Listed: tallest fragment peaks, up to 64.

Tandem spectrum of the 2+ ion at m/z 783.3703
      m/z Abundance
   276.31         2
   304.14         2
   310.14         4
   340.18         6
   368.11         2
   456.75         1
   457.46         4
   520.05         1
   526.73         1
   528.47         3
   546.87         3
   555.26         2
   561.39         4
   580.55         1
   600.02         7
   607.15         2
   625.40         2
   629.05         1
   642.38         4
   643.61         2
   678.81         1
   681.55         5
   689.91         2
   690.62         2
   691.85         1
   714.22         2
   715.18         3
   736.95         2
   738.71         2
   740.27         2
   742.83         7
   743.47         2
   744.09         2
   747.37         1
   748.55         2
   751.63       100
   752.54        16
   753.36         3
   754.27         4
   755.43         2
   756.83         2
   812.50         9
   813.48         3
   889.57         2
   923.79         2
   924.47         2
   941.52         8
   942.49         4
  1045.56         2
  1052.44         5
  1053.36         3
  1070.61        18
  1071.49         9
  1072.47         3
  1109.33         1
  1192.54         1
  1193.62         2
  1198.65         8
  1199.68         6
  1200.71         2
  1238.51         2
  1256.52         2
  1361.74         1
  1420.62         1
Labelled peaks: 310.14 [y2+]; 457.46 [y3+]; 528.47 [y4+]; 642.38 [y5+]; 812.50 [y7+]; 941.52 [y8+]; 1070.61 [y9+]; 1198.65 [y10+]; 600.02 [y10++]; 681.55 [y11++]; 368.11 [b2+]; 754.27 [b5+]; 555.26 [b9++]; 340.18 [a2+]; 813.48 [y7+ isotope]; 942.49 [y8+ isotope]; 1071.49 [y9+ isotope]; 1199.68 [y10+ isotope]
Possible sequences: {"[Carbamidomethyl]-M[Oxidation]YKEEGLNAFYK": 0.90}
Molecular formula: C71H104N16O22S
Error: +1.8 ppm
Share of listed intensity explained: 34%
Cleavages seen: 9 of 11
Source protein: Solute carrier family 25 member 3 (Slc25a3, Q8VEM8)
Location: 202-213
Organism: Mus musculus

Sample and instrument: The origin of the sample is Mus musculus. Conditions of this sample: material: heart ventricle lysate; treatment: no antibody (beads only). enzyme=trypsin. Tandem mass spectra were obtained on LTQ Orbitrap Discovery by means of CID fragmentation. The fragment scans are low resolution (about ±0.5 m/z).